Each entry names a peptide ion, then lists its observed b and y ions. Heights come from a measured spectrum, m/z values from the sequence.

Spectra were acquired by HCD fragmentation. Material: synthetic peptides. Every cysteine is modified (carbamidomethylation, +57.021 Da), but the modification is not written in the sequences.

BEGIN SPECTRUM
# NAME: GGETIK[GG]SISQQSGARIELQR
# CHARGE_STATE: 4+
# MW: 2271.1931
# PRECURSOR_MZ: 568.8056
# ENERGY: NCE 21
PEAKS
[115.050,6] b2
[244.093,7] b3
[345.140,10] b4
[386.551,1] y10 3+
[429.237,6] y11 3+
[443.267,2] y7 2+
[450.743,5] b8 2+
[458.248,20] y12 3+
[471.778,12] y8 2+
[494.259,4] b9 2+
[495.943,6] y13 3+
[515.294,34] y9 2+
[524.953,8] y14 3+
[558.288,3] b10 2+
[579.323,44] y10 2+
[605.666,87] y15 3+
[622.318,5] b11 2+
[643.352,72] y11 2+
[665.833,5] b12 2+
[677.043,46] y17 3+
[686.868,100] y12 2+
[700.362,12] b6
[720.057,9] y18 3+
[729.863,2] b14 2+
[743.410,8] y13 2+
[786.926,13] y14 2+
[787.394,21] b7
[900.479,10] b8
[907.995,4] y15 2+
[987.511,2] b9
END SPECTRUM

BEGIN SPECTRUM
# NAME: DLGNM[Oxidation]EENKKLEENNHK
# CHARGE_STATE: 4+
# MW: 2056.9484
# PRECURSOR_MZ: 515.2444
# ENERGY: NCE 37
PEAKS
[147.113,75] y1
[229.118,38] b2
[284.172,38] y2
[286.140,14] b3
[398.215,25] y3
[442.217,14] y7 2+
[506.265,28] y8 2+
[512.258,38] y4
[627.333,18] y10 2+
[641.300,72] y5
[756.376,11] y12 2+
[770.343,100] y6
[883.427,89] y7
END SPECTRUM

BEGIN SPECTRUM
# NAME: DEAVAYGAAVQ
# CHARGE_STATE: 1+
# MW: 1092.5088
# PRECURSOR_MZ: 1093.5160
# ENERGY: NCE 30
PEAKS
[147.076,24] y1
[245.077,23] b2
[246.145,31] y2
[316.114,100] b3
[317.182,6] y3
[388.219,4] y4
[415.182,63] b4
[445.241,8] y5
[486.219,61] b5
[608.304,14] y6
[649.283,19] b6
[679.341,5] y7
[706.304,26] b7
[777.341,52] b8
[848.378,35] b9
[947.447,3] b10
END SPECTRUM

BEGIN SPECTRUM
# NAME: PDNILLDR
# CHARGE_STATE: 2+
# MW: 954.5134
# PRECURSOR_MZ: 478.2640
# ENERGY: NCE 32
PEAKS
[175.119,27] y1
[213.087,36] b2
[290.146,12] y2
[327.130,51] b3
[403.230,27] y3
[440.214,13] b4
[516.314,88] y4
[553.298,3] b5
[629.398,31] y5
[743.441,75] y6
[858.468,100] y7
END SPECTRUM

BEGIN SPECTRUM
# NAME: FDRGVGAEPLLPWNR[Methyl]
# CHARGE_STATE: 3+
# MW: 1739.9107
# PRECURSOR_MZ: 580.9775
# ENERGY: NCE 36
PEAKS
[189.135,7] y1
[293.658,21] y4 2+
[303.178,4] y2
[350.200,1] y5 2+
[416.701,2] b8 2+
[419.204,3] b3
[455.269,1] y7 2+
[465.227,11] b9 2+
[489.257,14] y3
[575.294,5] b5
[586.310,100] y4
[632.315,5] b6
[699.394,21] y5
[703.352,19] b7
[812.478,7] y6
[832.395,45] b8
[909.531,11] y7
[929.448,1] b9
[1042.532,19] b10
[1155.616,3] b11
END SPECTRUM

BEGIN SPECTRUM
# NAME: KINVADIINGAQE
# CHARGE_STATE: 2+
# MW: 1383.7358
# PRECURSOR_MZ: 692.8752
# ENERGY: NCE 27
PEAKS
[148.060,21] y1
[242.186,4] b2
[276.119,100] y2
[347.156,8] y3
[356.229,7] b3
[377.727,5] b7 2+
[404.178,15] y4
[434.269,10] b8 2+
[455.298,25] b4
[491.290,17] b9 2+
[518.221,35] y5
[519.801,86] b10 2+
[526.335,23] b5
[555.319,16] b11 2+
[619.349,7] b12 2+
[631.305,26] y6
[641.362,33] b6
[744.389,4] y7
[754.446,88] b7
[867.530,94] b8
[930.453,3] y9
[981.573,39] b9
[1038.594,27] b10
[1109.631,91] b11
[1237.690,6] b12
END SPECTRUM

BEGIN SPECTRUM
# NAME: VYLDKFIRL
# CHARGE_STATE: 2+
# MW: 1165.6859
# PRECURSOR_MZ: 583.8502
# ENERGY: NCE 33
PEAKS
[263.139,61] b2
[288.203,9] y2
[338.729,9] y5 2+
[376.223,4] b3
[396.242,19] y6 2+
[401.287,13] y3
[452.784,40] y7 2+
[491.250,3] b4
[518.303,5] b8 2+
[534.316,67] y8 2+
[548.355,43] y4
[676.450,58] y5
[766.413,2] b6
[791.477,100] y6
[904.561,95] y7
[1067.625,18] y8
END SPECTRUM

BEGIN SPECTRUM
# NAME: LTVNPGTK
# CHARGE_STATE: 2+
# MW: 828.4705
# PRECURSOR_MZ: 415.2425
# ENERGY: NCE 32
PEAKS
[147.113,4] y1
[215.139,16] b2
[248.160,6] y2
[305.182,6] y3
[402.235,100] y4
[516.278,27] y5
[615.346,46] y6
[716.394,44] y7
END SPECTRUM

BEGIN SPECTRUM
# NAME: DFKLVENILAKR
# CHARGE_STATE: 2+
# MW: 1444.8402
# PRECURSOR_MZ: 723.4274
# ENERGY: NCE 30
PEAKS
[175.119,37] y1
[263.103,5] b2
[303.214,5] y2
[374.251,15] y3
[391.198,18] b3
[487.335,14] y4
[504.282,55] b4
[528.332,5] y9 2+
[592.380,60] y10 2+
[600.419,8] y5
[603.350,16] b5
[665.914,45] y11 2+
[714.462,28] y6
[732.393,6] b6
[843.505,74] y7
[846.436,2] b7
[942.573,100] y8
[959.520,4] b8
[1055.657,82] y9
[1183.752,5] y10
END SPECTRUM

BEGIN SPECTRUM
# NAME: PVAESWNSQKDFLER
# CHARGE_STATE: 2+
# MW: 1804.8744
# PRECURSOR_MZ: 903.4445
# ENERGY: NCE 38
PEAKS
[175.119,46] y1
[197.128,82] b2
[268.166,55] b3
[304.162,11] y2
[397.208,21] b4
[417.246,13] y3
[484.240,11] b5
[564.314,100] y4
[568.788,2] y9 2+
[661.828,2] y10 2+
[670.320,2] b6
[679.341,28] y5
[705.344,7] y11 2+
[769.865,2] y12 2+
[805.384,7] y13 2+
[807.436,20] y6
[935.495,13] y7
[1022.527,43] y8
[1136.569,48] y9
[1322.649,27] y10
[1409.681,30] y11
[1538.723,8] y12
[1609.760,12] y13
END SPECTRUM

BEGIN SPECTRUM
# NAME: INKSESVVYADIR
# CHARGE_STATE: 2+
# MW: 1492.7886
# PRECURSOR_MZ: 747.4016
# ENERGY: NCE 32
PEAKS
[175.119,11] y1
[228.134,11] b2
[288.203,100] y2
[330.172,3] b6 2+
[356.229,4] b3
[403.230,4] y3
[443.261,9] b4
[474.267,6] y4
[572.304,3] b5
[633.838,21] y11 2+
[637.330,18] y5
[659.336,2] b6
[690.859,10] y12 2+
[736.399,25] y6
[758.404,3] b7
[835.467,13] y7
[857.473,2] b8
[922.499,31] y8
[1051.542,29] y9
[1138.574,61] y10
[1206.600,3] b11
[1266.669,10] y11
END SPECTRUM

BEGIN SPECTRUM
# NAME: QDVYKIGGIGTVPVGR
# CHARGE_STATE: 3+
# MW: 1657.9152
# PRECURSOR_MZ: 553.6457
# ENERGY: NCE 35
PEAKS
[175.119,6] y1
[214.634,25] y4 2+
[232.140,5] y2
[244.093,7] b2
[264.169,1] y5 2+
[331.209,8] y3
[343.161,4] b3
[428.262,100] y4
[506.225,1] b4
[527.330,10] y5
[577.356,3] y12 2+
[628.378,7] y6
[658.888,2] y13 2+
[685.399,22] y7
[798.483,1] y8
[855.505,2] y9
[912.526,10] y10
[1025.610,5] y11
END SPECTRUM